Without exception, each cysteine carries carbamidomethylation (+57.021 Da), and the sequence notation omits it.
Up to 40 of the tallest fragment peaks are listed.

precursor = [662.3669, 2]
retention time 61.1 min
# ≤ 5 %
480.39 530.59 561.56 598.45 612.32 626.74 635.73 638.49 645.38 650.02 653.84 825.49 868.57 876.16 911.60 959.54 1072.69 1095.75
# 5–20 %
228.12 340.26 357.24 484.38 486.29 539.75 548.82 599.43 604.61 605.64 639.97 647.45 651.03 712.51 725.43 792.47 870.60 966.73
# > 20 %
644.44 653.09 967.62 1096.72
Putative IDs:
  INEPGTIIETTK[+8.0142] (confidence 99%)
PTMs: a heavy SILAC label on K12
Error: +1.5 ppm
Intensity explained: 62%
Bond coverage: 6 of 11
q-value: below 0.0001
Protein match: Methionyl-tRNA formyltransferase (fmt, A6QGB6)
Observed mass: 1322.719 Da
Order not fixed by the main ion series: I1-N2, G5-T6, E9-K12
Identified fragments: 228.12 is b2, 357.24 is b3 or y3, 484.38 is y9²⁺, 486.29 is y4, 548.82 is y10²⁺, 599.43 is y5, 612.32 is b6, 653.09 is precursor-H2O²⁺, 712.51 is y6, 725.43 is b7, 870.60 is y8, 967.62 is y9, 1096.72 is y10

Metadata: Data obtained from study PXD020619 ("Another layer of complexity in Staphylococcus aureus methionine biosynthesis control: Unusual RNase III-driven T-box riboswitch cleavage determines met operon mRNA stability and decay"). The sample was obtained from Staphylococcus aureus subsp. aureus str. Newman. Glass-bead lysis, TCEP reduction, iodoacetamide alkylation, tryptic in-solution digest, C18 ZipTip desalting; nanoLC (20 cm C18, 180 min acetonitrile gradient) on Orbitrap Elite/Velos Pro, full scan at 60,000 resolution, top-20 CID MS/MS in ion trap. enzyme=trypsin. The peptide ions were fragmented by CID. MS2 resolution: low (0.5 m/z tolerance).